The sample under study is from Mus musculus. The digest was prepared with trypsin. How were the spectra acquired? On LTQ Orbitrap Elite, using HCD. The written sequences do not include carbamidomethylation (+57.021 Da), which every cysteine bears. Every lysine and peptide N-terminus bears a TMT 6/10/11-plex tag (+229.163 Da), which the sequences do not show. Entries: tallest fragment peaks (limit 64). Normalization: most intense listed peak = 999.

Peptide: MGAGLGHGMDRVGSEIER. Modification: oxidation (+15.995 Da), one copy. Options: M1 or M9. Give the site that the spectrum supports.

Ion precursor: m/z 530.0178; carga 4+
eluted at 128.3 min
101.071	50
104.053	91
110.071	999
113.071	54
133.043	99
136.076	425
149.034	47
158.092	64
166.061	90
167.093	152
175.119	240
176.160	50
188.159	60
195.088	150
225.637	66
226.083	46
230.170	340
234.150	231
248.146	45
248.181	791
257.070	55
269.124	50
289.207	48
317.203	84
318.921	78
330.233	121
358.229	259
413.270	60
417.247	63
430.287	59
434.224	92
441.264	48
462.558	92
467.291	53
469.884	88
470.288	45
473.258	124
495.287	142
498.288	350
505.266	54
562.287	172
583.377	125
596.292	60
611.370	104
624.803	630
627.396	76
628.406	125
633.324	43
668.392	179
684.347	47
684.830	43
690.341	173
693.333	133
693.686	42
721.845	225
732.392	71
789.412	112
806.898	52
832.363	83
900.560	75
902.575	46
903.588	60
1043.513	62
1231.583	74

M1 fits b4 at 562.287, y11 2+ at 624.803 and y13 2+ at 721.845; the alternative, M9, fails to. The modification is located at M1, i.e. M[+15.9949]GAGLGHGMDRVGSEIER.

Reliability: confident, 99%
Peak labels: 104.053 = M immonium, 110.071 = H immonium, 158.092 = y1-NH3, 167.093 = internal GH-CO, 175.119 = y1, 195.088 = internal GH, 230.170 = tag ion, 417.247 = y3, 434.224 = b2, 441.264 = b3-CH4SO, 462.558 = y12 3+, 473.258 = y8 2+, 498.288 = b4-CH4SO, 505.266 = b3, 562.287 = b4, 596.292 = y10 2+, 611.370 = b5-CH4SO, 624.803 = y11 2+, 633.324 = y5, 668.392 = b6-CH4SO, 690.341 = y6, 693.333 = y12 2+, 721.845 = y13 2+, 732.392 = b6, 789.412 = y7, 806.898 = y15 2+, 1043.513 = y9-NH3, 1231.583 = y11-NH3